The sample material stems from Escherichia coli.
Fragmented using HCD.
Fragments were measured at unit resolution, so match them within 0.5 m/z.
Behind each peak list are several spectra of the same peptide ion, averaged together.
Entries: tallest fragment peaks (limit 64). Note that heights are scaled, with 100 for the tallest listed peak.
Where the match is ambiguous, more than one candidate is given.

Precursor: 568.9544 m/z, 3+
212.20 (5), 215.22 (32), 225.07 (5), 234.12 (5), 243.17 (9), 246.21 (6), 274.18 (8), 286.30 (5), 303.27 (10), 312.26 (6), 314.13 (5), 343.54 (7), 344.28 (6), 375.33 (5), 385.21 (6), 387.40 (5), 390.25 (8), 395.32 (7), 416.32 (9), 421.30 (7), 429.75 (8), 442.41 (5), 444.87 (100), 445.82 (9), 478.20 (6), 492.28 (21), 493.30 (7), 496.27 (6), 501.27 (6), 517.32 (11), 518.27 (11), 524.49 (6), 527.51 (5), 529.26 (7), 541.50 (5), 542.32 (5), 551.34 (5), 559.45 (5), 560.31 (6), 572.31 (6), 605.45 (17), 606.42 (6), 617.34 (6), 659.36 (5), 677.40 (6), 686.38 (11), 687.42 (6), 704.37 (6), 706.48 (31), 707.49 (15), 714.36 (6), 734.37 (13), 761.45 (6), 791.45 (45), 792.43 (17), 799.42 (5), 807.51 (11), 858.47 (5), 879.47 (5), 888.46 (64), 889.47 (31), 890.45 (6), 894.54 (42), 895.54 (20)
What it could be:
  FGQGQVSLPGGC[Carbamidomethyl]TIGAR | 0.99
Modified residues: carbamidomethylation on C12; Molecular formula: C72H117N23O23S; Theoretical neutral mass: 1703.8413 Da; Share of listed intensity explained: 49%; Bonds covered: 11 of 16; From protein: UDP-N-acetylglucosamine 1-carboxyvinyltransferase (murA, P0A749); Location: 104-120; Residues whose order the peaks leave open: F1-G4, Q5-V6, A16-R17
Marked peaks:
- y2, 246.21
- y3, 303.27
- b4, 390.25
- y4, 416.32
- y9^2, 444.87
- y10-H2O^2, 492.28
- y5, 517.32
- b6, 617.34
- y6-H2O, 659.36
- y6, 677.40
- b7-H2O, 686.38
- b7-H2O iso1, 687.42
- b7, 704.37
- y7, 734.37
- y8, 791.45
- y8 iso1, 792.43
- b8-H2O, 799.42
- y9, 888.46
- y9 iso1, 889.47